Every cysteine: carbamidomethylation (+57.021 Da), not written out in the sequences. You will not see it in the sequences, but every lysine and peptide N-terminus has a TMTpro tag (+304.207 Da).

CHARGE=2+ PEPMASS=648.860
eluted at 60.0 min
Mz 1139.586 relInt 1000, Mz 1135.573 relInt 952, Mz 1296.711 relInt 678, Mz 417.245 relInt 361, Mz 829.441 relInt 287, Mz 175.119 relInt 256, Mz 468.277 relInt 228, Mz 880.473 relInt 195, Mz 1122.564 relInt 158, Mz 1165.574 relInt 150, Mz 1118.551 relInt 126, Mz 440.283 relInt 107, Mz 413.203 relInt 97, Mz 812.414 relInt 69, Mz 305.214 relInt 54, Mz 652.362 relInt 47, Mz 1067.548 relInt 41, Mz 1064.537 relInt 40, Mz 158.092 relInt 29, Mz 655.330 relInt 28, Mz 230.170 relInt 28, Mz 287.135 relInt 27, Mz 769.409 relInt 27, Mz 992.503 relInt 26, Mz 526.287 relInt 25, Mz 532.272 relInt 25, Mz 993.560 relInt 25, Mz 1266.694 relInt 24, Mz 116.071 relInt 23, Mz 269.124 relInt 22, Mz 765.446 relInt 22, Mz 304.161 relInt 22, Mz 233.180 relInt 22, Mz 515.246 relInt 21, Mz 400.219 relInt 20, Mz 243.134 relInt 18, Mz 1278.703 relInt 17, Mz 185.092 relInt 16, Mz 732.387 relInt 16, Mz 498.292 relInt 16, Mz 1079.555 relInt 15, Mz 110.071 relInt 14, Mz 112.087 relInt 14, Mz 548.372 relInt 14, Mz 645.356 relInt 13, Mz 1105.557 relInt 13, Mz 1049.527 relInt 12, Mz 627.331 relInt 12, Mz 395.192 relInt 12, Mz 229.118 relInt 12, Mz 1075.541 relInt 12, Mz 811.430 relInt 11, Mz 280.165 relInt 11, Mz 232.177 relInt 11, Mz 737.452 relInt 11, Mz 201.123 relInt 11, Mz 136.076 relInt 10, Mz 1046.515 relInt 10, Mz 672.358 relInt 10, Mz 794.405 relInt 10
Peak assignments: 175.119 -> y1 +R, 304.161 -> y2 +E, 417.245 -> y3 +L, 532.272 -> y4 +D, 645.356 -> y5 +L, 732.387 -> y6 +S, 829.441 -> y7 +P, 468.277 -> b1 +Y, 652.362 -> b3 +PS, 765.446 -> b4 +L, 880.473 -> b5 +D, 993.560 -> b6 +L, 158.092 -> y1-NH3, 287.135 -> y2-NH3, 400.219 -> y3-NH3, 515.246 -> y4-NH3, 811.430 -> y7-H2O, 812.414 -> y7-NH3, 440.283 -> a1, 737.452 -> a4, 1296.711 -> p, 413.203 -> internal PSLD, 526.287 -> internal PSLDL, 655.330 -> internal PSLDLE, 112.087 -> immonium R-NH3, 136.076 -> immonium Y, 305.214 -> tag ion
Suggested sequence: YPSLDLER - 99%
PTMs: only the fixed ones; Formula: C52[13C]7H94N12[15N]2O18; Explained intensity: 48%; Bond coverage: 7 of 7; Protein: Heterochromatin protein 1-binding protein 3 (Hp1bp3, Q6P747); Taxon: Rattus norvegicus; Order not fixed by the main ion series: none

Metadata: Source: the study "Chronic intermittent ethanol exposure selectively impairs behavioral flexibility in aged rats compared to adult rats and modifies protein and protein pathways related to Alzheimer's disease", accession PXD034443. The origin of the sample is Rattus norvegicus. Conditions of this sample: material: hippocampus; time: aged (70 weeks old at start); tmt mix: ethanol gavage and water gavage rats; fraction: 22. The enzyme used for digestion was trypsin. Recorded on Q Exactive HF.